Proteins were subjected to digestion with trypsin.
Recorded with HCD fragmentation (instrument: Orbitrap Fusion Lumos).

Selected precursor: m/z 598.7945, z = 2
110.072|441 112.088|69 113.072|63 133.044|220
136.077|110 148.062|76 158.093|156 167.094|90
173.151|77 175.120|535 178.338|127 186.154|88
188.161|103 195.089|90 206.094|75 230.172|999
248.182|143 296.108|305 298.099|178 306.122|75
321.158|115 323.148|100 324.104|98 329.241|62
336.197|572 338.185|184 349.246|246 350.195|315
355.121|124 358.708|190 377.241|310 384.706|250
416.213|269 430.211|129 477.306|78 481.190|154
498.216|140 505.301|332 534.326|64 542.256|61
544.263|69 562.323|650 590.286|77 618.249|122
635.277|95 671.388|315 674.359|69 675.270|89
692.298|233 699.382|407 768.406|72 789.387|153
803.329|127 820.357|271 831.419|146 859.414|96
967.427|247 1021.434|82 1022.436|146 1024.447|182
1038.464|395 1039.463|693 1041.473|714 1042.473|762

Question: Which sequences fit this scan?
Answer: [TMT6plex]-FQGHC[Carbamidomethyl]YR
Est. probability: 0.99

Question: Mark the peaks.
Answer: 175.120 y1 | 338.185 y2 | 498.216 y3 | 635.277 y4 | 692.298 y5 | 820.357 y6 | 377.241 b1 | 505.301 b2 | 562.323 b3 | 699.382 b4 | 350.195 b4²⁺ | 859.414 b5 | 430.211 b5²⁺ | 158.093 y1-NH3 | 321.158 y2-NH3 | 481.190 y3-NH3 | 618.249 y4-NH3 | 675.270 y5-NH3 | 803.329 y6-NH3 | 349.246 a1 | 477.306 a2 | 534.326 a3 | 671.388 a4 | 831.419 a5 | 590.286 precursor-NH3²⁺ | 323.148 QGH internal | 355.121 GHC[Carbamidomethyl] internal | 110.072 imm. H | 112.088 imm. R-NH3 | 133.044 imm. C(cam) | 136.077 imm. Y | 230.172 cleaved tag

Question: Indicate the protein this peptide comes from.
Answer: Neurocan core protein (NCAN, O14594, Homo sapiens), residues 1095 to 1101 (not unique: other genes encoding it, 6).